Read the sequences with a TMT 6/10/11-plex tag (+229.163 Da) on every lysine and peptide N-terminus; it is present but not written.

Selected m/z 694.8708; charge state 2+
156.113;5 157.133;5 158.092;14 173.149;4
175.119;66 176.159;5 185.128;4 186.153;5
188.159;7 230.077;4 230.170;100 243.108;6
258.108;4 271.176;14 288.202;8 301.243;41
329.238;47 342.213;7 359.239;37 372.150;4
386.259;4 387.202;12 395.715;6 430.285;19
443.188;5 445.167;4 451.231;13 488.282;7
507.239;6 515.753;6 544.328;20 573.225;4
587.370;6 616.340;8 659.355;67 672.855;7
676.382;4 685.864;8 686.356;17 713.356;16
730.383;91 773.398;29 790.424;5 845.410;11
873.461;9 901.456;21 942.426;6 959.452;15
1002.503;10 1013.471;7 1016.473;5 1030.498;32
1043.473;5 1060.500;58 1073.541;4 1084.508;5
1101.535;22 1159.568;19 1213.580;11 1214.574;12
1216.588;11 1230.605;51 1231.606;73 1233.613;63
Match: VTNDNQEALR
Chance of being right: 99%
Source protein: Carboxypeptidase D (svr, P42787); Organism: Drosophila melanogaster; Precursor neutral mass: 1387.727 Da; Residues whose order the peaks leave open: none
Peak assignments: y1 = 175.119, y2 = 288.202, y3 = 359.239, y4 = 488.282, y5 = 616.340, y6 = 730.383, y7 = 845.410, y8 = 959.452, y9 = 1060.500, b1 = 329.238, b2 = 430.285, b3 = 544.328, b4 = 659.355, b5 = 773.398, b6 = 901.456, b7 = 1030.498, b8 = 1101.535, y1-17 = 158.092, y2-17 = 271.176, y3-17 = 342.213, y6-17 = 713.356, y8-17 = 942.426, y9-17 = 1043.473, b7-17 = 1013.471, b8-17 = 1084.508, a1 = 301.243, a6 = 873.461, a7 = 1002.503, a8 = 1073.541, precursor-18^2 = 685.864, precursor-17^2 = 686.356, AL-28 internal = 157.133, AL internal = 185.128, ND internal = 230.077, NQ internal = 243.108, QE internal = 258.108, NQE internal = 372.150, NQEA internal = 443.188, TNDN internal = 445.167, cleaved tag = 230.170

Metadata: The biological material was derived from Drosophila melanogaster. Sample details: run type: fraction series; strain: w1118; material: thorax (skeletal muscle), male; mixed conditions: age 1 week and 8 weeks; fraction: 1. Proteins were digested with trypsin. Instrument used: Orbitrap Fusion. Fragmentation used: HCD.